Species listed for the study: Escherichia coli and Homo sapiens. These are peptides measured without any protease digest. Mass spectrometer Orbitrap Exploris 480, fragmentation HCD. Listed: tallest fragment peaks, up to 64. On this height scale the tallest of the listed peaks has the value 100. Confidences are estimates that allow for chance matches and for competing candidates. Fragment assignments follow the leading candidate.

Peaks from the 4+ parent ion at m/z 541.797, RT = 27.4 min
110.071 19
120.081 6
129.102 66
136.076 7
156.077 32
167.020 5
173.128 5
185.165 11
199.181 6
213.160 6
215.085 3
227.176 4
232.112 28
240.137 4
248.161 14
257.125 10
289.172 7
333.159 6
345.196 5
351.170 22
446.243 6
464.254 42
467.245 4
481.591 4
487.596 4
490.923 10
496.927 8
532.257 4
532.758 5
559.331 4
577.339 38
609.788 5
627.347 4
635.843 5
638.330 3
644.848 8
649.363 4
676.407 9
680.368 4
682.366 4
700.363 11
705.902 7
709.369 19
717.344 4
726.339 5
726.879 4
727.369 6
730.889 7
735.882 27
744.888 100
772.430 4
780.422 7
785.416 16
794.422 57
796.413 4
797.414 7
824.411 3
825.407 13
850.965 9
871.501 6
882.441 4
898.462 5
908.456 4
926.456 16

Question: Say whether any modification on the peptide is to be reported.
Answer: No modification to report.

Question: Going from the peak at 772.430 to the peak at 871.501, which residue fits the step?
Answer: Spacing 99.071 -> valine (V), residue mass 99.068.

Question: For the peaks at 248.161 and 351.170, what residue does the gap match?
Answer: Gap: 103.009 | Match: cysteine (C) | Residue mass: 103.009

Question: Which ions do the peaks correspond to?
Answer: 185.165 (internal-VI-CO), 199.181 (internal-IL-CO), 213.160 (internal-VI), 227.176 (internal-IL), 232.112 (internal-CK), 240.137 (b2-H2O), 248.161 (y2), 289.172 (y5++), 333.159 (y3-H2O), 345.196 (internal-LCK), 351.170 (y3), 446.243 (y4-H2O), 464.254 (y4), 496.927 (b13+++), 559.331 (y5-H2O), 577.339 (y5), 635.843 (b11-H2O++), 638.330 (y12-H2O++), 644.848 (b11++), 676.407 (y6), 700.363 (b12-H2O++), 709.369 (b12++), 735.882 (b13-H2O++), 744.888 (b13++), 772.430 (b6), 785.416 (b14-H2O++), 794.422 (b14++), 850.965 (b15++), 871.501 (b7)

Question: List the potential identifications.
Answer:
1. EKTREKVKSSDEAVILCKT (0.98)

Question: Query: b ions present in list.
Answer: b6, b7, b11, b12, b13, b14 and b15.

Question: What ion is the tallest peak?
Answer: That's b13++ at m/z 744.888, in other words the first 13 residues (EKTREKVKSSDEA), charge 2+.

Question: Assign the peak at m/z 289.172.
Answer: The identity of the m/z 289.172 peak is y5++: the last 5 residues (ILCKT), charge 2+.

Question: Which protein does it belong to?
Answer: 26S proteasome non-ATPase regulatory subunit 13 (PSMD13, Q9UNM6, Homo sapiens), residues 98 to 116.